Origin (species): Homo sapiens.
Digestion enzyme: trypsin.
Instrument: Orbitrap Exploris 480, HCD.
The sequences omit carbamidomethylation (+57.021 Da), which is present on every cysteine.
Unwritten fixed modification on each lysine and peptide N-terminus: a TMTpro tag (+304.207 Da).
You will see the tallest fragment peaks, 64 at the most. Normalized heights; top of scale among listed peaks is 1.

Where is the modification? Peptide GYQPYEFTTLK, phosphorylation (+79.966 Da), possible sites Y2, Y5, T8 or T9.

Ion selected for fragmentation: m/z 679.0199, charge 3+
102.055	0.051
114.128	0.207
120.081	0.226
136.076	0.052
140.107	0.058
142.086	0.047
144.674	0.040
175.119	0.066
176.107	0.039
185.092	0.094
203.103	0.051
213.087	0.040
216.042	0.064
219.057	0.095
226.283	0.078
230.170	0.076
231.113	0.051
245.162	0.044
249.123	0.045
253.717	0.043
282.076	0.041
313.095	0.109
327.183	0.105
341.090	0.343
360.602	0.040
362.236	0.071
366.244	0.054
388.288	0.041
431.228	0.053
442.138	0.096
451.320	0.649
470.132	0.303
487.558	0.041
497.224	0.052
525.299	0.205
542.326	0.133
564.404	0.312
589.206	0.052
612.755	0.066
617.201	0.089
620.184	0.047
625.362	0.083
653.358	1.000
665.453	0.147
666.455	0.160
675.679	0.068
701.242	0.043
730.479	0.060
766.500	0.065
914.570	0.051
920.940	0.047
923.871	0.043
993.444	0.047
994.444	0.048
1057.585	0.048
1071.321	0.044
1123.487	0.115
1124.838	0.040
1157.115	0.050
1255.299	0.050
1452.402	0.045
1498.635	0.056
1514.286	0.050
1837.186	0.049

Modified at Y5: GYQPY[+79.9663]EFTTLK. The observation of b_2 at 525.299 and b_3 at 653.358 is consistent with Y5 and inconsistent with Y2. The fragment evidence, y_4 at 766.500 and b_5 at 993.444, agrees with Y5 but not with T8. Agreement with y_3 at 665.453, y_4 at 766.500 and b_5 at 993.444 is found for Y5 but not for T9.

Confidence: 0.99
Peaks accounted for:
m/z 451.320: y_1
m/z 564.404: y_2
m/z 665.453: y_3
m/z 766.500: y_4
m/z 362.236: b_1
m/z 525.299: b_2
m/z 653.358: b_3
m/z 993.444: b_5
m/z 625.362: a_3
m/z 185.092: int TT-H2O
m/z 203.103: int TT
m/z 231.113: int FT-H2O
m/z 249.123: int FT
m/z 313.095: int PY[+79.9663]-CO
m/z 341.090: int PY[+79.9663]
m/z 470.132: int PY[+79.9663]E
m/z 617.201: int PY[+79.9663]EF
m/z 102.055: imm. E
m/z 120.081: imm. F
m/z 136.076: imm. Y
m/z 216.042: imm. Y(ph)
m/z 994.444: b_5 isotope